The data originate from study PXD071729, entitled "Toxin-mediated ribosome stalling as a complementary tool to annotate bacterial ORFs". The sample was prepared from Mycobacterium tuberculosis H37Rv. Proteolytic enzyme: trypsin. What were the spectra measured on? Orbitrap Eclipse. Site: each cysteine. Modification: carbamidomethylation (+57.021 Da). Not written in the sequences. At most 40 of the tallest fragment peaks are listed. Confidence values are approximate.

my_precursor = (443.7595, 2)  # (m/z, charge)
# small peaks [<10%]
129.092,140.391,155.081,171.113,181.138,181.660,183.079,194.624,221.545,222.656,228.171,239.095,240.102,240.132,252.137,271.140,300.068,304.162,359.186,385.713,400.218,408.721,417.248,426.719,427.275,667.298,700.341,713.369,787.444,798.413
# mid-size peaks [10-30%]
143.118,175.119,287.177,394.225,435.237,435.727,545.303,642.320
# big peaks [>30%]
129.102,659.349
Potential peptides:
1. VKNQIER | 0.99
PTMs: none
Chemical formula: C37H67N13O12
Theoretical neutral mass: 885.5032 Da
Precursor error: +1.4 ppm
Bond coverage: 6 of 6
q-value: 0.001
Source protein: ESX-1 secretion system protein EccA1 (eccA1, P9WPH9)
Precursor neutral mass: 885.504 Da
Identified fragments: 659.349: y5, 175.119: y1, 394.225: y6++, 545.303: y4, 642.320: y5-NH3, 787.444: y6, 385.713: y6-NH3++, 417.248: y3, 400.218: y3-NH3, 304.162: y2, 228.171: b2